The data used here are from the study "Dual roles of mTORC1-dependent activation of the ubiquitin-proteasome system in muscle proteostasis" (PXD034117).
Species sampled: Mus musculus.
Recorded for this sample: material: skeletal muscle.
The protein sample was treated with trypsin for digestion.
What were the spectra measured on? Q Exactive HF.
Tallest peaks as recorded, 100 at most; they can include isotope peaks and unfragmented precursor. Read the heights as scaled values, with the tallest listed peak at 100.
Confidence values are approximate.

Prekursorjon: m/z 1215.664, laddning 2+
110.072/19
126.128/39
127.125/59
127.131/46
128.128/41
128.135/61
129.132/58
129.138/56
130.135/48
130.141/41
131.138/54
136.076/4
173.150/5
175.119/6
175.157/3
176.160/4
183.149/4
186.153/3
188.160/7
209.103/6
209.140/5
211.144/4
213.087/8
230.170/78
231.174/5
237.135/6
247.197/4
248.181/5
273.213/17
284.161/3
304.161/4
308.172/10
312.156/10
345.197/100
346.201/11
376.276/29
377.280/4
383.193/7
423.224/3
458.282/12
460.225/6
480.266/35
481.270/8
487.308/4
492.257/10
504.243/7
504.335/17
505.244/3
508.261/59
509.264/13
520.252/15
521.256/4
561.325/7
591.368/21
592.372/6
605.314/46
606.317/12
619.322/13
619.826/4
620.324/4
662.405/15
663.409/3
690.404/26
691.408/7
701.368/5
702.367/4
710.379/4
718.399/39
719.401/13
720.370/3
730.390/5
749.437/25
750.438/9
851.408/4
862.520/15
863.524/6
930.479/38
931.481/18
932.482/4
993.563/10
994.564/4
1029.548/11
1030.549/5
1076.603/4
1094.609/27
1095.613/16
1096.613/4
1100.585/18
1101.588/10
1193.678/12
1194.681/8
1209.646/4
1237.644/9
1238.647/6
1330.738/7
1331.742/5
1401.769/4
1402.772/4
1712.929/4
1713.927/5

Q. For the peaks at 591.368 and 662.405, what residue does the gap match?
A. Delta = 71.037; match: alanine (A) (residue mass 71.037).

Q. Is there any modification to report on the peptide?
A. Yes. To report: a TMT 6/10/11-plex tag on the N-terminus and a TMT 6/10/11-plex tag on K18.

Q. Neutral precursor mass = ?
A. Neutral mass = 2 × (m/z − 1.00728) = 2429.313 Da.

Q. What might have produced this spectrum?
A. [+229.1629]-DYPLPDVAHVTMLSASQK[+229.1629]
Confidence: high
Other contenders: n/a

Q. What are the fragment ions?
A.
110.07: immonium H
126.13: reporter
127.13: reporter
127.13: reporter
128.13: reporter
128.14: reporter
129.13: reporter
129.14: reporter
130.14: reporter
130.14: reporter
131.14: reporter
136.08: immonium Y
183.15: int PL-CO
209.10: int AH
209.14: int HV-CO
211.14: int PL
213.09: int PD
230.17: tag ion
231.17: tag ion isotope
237.14: int HV
308.17: int VAH
312.16: int PDV
345.20: b1
346.20: b1 isotope
376.28: y1
377.28: y1 isotope
383.19: int PDVA
423.22: int PLPD
480.27: a2
481.27: a2 isotope
487.31: y2-NH3
504.34: y2
508.26: b2
509.26: b2 isotope
520.25: int PDVAH
521.26: int PDVAH isotope
591.37: y3
592.37: y3 isotope
605.31: b3
606.32: b3 isotope
619.32: b9++
619.83: b9++ isotope
620.32: b9++ 2nd isotope
662.41: y4
663.41: y4 isotope
690.40: a4
691.41: a4 isotope
710.38: b11-H2O++
718.40: b4
719.40: b4 isotope
749.44: y5
750.44: y5 isotope
862.52: y6
863.52: y6 isotope
930.48: b6
931.48: b6 isotope
932.48: b6 2nd isotope
993.56: y7
994.56: y7 isotope
1029.55: b7
1030.55: b7 isotope
1076.60: y8-H2O
1094.61: y8
1095.61: y8 isotope
1096.61: y8 2nd isotope
1100.59: b8
1101.59: b8 isotope
1193.68: y9
1194.68: y9 isotope
1209.65: a9
1237.64: b9
1238.65: b9 isotope
1330.74: y10
1331.74: y10 isotope
1401.77: y11
1402.77: y11 isotope
1712.93: y14
1713.93: y14 isotope

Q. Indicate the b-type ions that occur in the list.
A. b1, b2, b3, b4, b6, b7, b8 and b9.